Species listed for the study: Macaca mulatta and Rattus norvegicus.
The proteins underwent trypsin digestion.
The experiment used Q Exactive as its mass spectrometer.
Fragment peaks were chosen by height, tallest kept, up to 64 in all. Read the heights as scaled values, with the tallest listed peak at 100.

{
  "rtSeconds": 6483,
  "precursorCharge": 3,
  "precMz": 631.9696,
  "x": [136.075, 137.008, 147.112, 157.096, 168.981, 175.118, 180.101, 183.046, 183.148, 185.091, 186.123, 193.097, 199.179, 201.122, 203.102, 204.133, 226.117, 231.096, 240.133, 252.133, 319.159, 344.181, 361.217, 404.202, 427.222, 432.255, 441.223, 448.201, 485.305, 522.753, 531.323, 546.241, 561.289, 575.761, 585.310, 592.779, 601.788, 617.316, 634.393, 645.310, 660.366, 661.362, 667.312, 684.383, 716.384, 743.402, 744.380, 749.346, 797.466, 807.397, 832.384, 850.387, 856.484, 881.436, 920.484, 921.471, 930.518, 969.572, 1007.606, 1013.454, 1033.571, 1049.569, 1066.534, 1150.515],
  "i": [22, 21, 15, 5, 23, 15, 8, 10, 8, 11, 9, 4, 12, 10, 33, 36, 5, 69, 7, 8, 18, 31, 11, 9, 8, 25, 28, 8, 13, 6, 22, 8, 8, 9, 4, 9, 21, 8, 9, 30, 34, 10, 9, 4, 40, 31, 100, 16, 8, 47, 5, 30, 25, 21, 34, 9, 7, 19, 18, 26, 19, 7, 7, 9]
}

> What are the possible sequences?
RGQTCVVHYTGMLEDGK
Probability: 0.99
Could also be: nothing close

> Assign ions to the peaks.
147.11 [y1], 204.13 [y2], 319.16 [y3], 448.20 [y4], 561.29 [y5], 749.35 [y7], 850.39 [y8], 1013.45 [y9], 1150.52 [y10], 575.76 [y10++], 546.24 [b5], 645.31 [b6], 744.38 [b7], 881.44 [b8], 441.22 [b8++], 522.75 [b9++], 601.79 [b11++], 667.31 [b12++], 186.12 [y2-H2O], 832.38 [y8-H2O], 592.78 [b11-H2O++], 617.32 [a6], 716.38 [a7], 136.08 [Imm-Y]

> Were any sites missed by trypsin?
Yes, 1: after R1.

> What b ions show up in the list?
b5, b6, b7, b8, b9, b11 and b12.